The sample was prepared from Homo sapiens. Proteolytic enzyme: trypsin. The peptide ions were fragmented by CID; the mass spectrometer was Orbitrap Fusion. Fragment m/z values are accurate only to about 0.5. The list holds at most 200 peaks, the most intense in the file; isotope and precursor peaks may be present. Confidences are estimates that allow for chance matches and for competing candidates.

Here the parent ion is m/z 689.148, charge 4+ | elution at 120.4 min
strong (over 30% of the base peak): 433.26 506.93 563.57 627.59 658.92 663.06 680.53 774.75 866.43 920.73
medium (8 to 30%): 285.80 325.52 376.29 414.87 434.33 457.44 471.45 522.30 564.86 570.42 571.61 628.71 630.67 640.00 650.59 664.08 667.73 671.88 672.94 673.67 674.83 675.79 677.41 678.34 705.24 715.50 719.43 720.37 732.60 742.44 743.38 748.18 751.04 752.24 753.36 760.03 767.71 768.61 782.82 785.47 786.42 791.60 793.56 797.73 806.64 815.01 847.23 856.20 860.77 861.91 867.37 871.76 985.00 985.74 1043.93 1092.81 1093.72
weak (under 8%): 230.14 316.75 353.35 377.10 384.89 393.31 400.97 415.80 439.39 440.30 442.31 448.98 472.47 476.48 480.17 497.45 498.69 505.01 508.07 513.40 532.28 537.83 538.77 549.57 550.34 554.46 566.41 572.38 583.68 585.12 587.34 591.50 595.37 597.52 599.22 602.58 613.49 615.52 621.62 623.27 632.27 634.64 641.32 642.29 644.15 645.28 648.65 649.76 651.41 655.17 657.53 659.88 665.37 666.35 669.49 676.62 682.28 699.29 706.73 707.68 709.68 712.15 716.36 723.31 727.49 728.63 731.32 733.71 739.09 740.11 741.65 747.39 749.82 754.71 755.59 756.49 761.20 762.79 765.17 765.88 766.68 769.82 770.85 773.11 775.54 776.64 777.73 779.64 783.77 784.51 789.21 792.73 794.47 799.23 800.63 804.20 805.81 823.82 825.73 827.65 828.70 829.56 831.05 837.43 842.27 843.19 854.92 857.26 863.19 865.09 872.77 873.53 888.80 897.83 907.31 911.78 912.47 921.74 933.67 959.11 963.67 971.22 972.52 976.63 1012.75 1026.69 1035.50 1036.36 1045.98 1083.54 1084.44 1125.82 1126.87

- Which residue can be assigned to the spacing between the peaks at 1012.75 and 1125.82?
  The gap is 113.07, which matches leucine or isoleucine (L/I), residue mass 113.08.

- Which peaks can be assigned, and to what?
  y1 376.29
y1 M+1 377.10
b3^2 or y9-H2O^3 414.87
y2 433.26
y2 M+1 434.33
b4^2 or y11-H2O^3 471.45
b5^2 506.93
b6^2 563.57
y3 570.42
b7^2 627.59
y9^2 630.67
y10^2 658.92
b8^2 663.06
y11^2 715.50
b9^2 719.43
b10^2 748.18
y12^2 751.04
b17^3 774.75
y5 785.47
y5 M+1 786.42
b11^2 791.60
y13^2 815.01
b12-H2O^2 847.23
b12^2 856.20
y14^2 871.76
b13^2 920.73
b14^2 985.00
b5 1012.75
b16^2 1092.81
b6 1125.82

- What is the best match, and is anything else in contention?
  [+229.1629]-K[+229.1629]LQLALQALGSEEETNHGK[+229.1629]
Confidence: 0.99

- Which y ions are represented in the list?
  y1, y2, y3, y5, y9, y10, y11, y12, y13 and y14.

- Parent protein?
  Liprin-beta-1 (PPFIBP1, Q86W92), residues 700 to 718.

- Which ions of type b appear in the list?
  b5, b6, b7, b8, b9, b10, b11, b12, b13, b14, b16 and b17.